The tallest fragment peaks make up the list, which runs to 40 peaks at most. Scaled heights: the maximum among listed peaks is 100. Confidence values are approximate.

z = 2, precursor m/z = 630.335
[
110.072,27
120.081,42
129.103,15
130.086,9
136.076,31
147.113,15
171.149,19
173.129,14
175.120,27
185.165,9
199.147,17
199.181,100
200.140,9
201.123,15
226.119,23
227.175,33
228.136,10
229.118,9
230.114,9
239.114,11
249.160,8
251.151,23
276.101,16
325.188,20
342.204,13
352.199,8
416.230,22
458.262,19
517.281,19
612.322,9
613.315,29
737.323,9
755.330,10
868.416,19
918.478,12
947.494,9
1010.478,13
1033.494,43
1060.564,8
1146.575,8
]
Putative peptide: LLDSNTVTHLF
Confidence in the match: firm
Other candidates: n/a
Monoisotopic mass: 1258.6558 Da
Backbone bonds with an ion: 5 of 10
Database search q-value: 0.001
Precursor neutral mass: 1258.655 Da
Interpreted peaks: y3 416.230, y4 517.281, y8 918.478, y9 1033.494, y10 1146.575, b2 227.175, b3 342.204, a2 199.181, int(TV-CO) 173.129, int(TV) 201.123, int(LD) 229.118, int(TH) 239.114, int(HL) 251.151, int(THL) 352.199, imm. H 110.072, imm. F 120.081

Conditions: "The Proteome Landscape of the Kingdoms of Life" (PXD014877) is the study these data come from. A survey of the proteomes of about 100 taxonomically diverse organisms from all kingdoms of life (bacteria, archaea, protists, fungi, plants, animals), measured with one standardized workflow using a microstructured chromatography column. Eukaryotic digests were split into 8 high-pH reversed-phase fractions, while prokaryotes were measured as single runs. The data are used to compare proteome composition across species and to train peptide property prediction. The sample: organism: Gallus gallus; fraction: high-pH fraction 7. enzyme=trypsin. Fragmentation was carried out by HCD, with Q Exactive as the instrument.